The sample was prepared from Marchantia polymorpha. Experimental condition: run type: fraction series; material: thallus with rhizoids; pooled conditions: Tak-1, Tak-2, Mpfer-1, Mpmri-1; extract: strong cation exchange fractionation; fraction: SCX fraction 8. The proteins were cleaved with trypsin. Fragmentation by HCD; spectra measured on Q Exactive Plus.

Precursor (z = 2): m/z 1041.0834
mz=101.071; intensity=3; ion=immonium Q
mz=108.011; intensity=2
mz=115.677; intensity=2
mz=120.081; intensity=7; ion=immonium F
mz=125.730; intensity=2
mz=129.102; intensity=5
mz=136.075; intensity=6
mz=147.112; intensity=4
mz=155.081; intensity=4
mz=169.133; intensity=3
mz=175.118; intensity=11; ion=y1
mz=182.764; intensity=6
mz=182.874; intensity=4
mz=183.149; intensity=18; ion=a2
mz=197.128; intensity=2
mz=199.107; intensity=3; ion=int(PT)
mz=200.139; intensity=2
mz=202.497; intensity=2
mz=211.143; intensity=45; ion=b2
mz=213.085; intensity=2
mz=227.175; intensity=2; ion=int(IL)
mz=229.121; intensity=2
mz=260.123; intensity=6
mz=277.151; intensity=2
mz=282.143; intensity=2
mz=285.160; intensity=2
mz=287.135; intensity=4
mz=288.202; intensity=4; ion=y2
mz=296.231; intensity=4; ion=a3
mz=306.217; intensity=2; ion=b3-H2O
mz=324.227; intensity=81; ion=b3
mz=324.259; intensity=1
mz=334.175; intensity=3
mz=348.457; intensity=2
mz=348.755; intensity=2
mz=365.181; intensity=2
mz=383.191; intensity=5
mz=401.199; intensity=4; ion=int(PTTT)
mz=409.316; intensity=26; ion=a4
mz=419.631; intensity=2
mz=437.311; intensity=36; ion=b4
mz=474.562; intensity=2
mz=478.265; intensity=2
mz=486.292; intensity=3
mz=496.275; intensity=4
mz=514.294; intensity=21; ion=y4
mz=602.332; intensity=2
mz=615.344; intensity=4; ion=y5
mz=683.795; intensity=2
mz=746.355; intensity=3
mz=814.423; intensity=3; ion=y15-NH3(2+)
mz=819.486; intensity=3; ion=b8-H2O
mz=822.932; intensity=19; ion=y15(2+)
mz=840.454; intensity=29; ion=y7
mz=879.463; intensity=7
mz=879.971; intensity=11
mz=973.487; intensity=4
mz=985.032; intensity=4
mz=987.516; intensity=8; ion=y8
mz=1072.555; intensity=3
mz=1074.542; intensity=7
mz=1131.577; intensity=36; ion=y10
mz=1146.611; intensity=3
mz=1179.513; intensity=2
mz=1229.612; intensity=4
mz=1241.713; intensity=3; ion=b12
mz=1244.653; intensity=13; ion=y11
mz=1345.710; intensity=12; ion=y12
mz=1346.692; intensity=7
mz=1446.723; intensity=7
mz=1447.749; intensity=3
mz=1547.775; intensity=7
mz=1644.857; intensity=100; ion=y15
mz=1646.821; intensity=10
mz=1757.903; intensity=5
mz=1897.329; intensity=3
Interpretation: LPILPTTTIGSFPQTPELR (prob. 99%)
PTMs: none; Formula: C96H157N23O28; Monoisotopic mass: 2080.1568 Da; Precursor error: -2.2 ppm; Explained intensity: 73%; Bonds covered: 12 of 18; Termini: one end was not made by the enzyme